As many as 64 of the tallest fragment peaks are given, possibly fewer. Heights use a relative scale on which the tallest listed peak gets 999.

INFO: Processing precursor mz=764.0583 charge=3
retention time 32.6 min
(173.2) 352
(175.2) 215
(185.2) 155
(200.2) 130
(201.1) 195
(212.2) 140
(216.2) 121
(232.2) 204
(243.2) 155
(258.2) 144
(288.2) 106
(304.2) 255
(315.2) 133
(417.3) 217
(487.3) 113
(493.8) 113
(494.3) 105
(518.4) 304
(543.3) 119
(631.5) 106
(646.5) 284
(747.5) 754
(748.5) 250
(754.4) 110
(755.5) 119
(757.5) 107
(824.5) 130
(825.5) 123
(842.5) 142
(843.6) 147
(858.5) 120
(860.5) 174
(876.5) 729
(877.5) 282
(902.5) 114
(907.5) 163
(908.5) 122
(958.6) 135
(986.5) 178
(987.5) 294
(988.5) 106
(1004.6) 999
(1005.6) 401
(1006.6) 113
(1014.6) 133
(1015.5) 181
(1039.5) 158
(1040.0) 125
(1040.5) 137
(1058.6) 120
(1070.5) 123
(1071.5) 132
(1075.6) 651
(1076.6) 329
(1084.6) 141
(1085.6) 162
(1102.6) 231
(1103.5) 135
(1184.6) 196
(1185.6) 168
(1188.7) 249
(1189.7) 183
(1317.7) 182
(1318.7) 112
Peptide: SLNTNTASAIELAQETQTIER
Estimated confidence: 99%
Mods: none | Formula: C94H160N28O38 | Share of listed intensity explained: 66% | Cleavages seen: 15 of 20 | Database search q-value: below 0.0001 | Protein: Phosphate transport regulator (Nmar_1038, A9A3K2) | Protein positions: 143-163 | Taxon: Nitrosopumilus maritimus | Neutral mass: 2289.153 Da | Stretches of unproven order: S1-L2, T4-T6, A7-A9
Annotation: 173.2 a2, 175.2 y1, 201.1 b2, 304.2 y2, 315.2 b3, 417.3 y3, 487.3 b10 2+, 518.4 y4, 631.5 b6, 646.5 y5, 747.5 y6, 748.5 y6 iso1, 842.5 b9-H2O, 858.5 y7-H2O, 860.5 b9, 876.5 y7, 877.5 y7 iso1, 986.5 y8-H2O, 987.5 y8-NH3, 1004.6 y8, 1005.6 y8 iso1, 1058.6 b20 2+ or y9-NH3, 1075.6 y9, 1076.6 y9 iso1, 1084.6 b11-H2O, 1102.6 b11, 1103.5 b11 iso1, 1188.7 y10, 1189.7 y10 iso1, 1317.7 y11, 1318.7 y11 iso1

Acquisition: The material is from Nitrosopumilus maritimus SCM1. Experimental condition: strain: SCM1; material: whole cells; medium: trace metal clean medium with 1 mM ammonia. Digestion enzyme: trypsin. The instrument was Orbitrap Fusion. MS2 resolution: low (0.5 m/z tolerance).